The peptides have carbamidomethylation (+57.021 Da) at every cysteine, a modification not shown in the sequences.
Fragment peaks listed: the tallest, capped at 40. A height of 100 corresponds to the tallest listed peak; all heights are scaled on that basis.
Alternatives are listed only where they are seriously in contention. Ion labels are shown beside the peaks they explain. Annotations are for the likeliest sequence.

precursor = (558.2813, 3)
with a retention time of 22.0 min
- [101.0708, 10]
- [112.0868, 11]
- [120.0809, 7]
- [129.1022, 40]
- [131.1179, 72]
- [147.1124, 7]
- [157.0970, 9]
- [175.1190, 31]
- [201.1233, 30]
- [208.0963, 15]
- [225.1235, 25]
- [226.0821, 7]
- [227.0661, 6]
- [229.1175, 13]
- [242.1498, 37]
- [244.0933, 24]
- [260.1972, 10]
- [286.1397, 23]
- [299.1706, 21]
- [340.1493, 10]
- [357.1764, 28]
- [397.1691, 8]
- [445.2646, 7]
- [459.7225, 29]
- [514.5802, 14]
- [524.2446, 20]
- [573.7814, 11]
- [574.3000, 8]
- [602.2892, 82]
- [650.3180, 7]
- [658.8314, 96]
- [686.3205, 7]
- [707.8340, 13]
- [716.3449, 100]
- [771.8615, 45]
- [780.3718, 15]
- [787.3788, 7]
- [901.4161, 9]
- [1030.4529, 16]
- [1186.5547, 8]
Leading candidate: no peptide assigned
Measured neutral mass: 1671.822 Da

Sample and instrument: The protease used was trypsin. Spectra from Q Exactive Plus, fragmentation method HCD.